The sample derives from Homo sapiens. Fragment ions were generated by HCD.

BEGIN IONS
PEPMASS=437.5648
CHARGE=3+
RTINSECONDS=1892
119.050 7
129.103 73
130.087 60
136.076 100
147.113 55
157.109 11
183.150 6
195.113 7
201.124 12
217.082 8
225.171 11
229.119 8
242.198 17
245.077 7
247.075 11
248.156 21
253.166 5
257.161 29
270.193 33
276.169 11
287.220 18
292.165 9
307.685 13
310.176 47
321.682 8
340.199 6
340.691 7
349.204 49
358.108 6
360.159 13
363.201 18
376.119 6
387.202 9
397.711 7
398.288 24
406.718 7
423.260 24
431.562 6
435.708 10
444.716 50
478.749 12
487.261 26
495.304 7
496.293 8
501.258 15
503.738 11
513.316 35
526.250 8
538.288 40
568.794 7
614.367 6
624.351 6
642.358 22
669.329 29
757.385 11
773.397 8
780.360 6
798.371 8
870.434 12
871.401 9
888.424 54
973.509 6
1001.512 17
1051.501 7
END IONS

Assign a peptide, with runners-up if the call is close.
RLKDEMDLYK (confident, 99%)

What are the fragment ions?
y1 at 147.113, y2 at 310.176, y3 at 423.260, y4 at 538.288, y5 at 669.329, y6 at 798.371, b2 at 270.193, b3 at 398.288, b4 at 513.316, b4²⁺ at 257.161, b5 at 642.358, b5²⁺ at 321.682, b6 at 773.397, b6²⁺ at 387.202, b7 at 888.424, b7²⁺ at 444.716, b8 at 1001.512, b8²⁺ at 501.258, y1-H2O at 129.103, y1-NH3 at 130.087, y2-H2O at 292.165, y6-H2O at 780.360, b2-NH3 at 253.166, b4-H2O at 495.304, b4-NH3 at 496.293, b4-H2O²⁺ at 248.156, b5-H2O at 624.351, b7-NH3 at 871.401, b7-H2O²⁺ at 435.708, a2 at 242.198, a5 at 614.367, a8 at 973.509, precursor-H2O³⁺ at 431.562, DL-CO internal at 201.124, DE-CO internal at 217.082, DL internal at 229.119, DE internal at 245.077, MD internal at 247.075, DEM-H2O internal at 358.108, MDL internal at 360.159, DEM internal at 376.119, imm. Y at 136.076

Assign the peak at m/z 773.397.
At m/z 773.397: b6, corresponding to the first 6 residues (RLKDEM), charge 1+.

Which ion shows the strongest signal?
At m/z 136.076: imm. Y, corresponding to the immonium ion of tyrosine.

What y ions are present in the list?
y1, y2, y3, y4, y5 and y6.

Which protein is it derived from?
Rab11 family-interacting protein 4 (RAB11FIP4, Q86YS3), residues 467 to 476.